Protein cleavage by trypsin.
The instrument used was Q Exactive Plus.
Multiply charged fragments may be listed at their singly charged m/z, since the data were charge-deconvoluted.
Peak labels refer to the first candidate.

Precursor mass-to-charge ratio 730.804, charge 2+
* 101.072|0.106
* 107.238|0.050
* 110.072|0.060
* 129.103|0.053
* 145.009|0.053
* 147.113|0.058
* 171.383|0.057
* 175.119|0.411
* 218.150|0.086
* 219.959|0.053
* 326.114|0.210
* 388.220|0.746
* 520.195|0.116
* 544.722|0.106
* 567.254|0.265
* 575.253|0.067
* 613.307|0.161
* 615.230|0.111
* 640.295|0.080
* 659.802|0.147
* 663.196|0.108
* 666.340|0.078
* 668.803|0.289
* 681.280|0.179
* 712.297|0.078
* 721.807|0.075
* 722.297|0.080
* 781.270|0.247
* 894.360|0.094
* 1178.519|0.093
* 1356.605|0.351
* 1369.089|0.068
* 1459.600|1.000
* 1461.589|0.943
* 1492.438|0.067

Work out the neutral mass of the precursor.
The value is 1459.593 Da, the product of (m/z − 1.00728) and 2.

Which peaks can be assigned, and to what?
175.119,y1 +R
326.114,y2 +C[+47.9847]
520.195,y4 +GH
781.270,y6 +TC[+57.0215]
894.360,y7 +I
544.722,y9++ +GH
681.280,y12++ +SGE
567.254,b6
663.196,y5-NH3
721.807,precursor-H2O++
722.297,precursor-NH3++
110.072,immonium H

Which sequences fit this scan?
#1 VSGEGHITC[+57.0215]GHC[+47.9847]R (confidence 90%)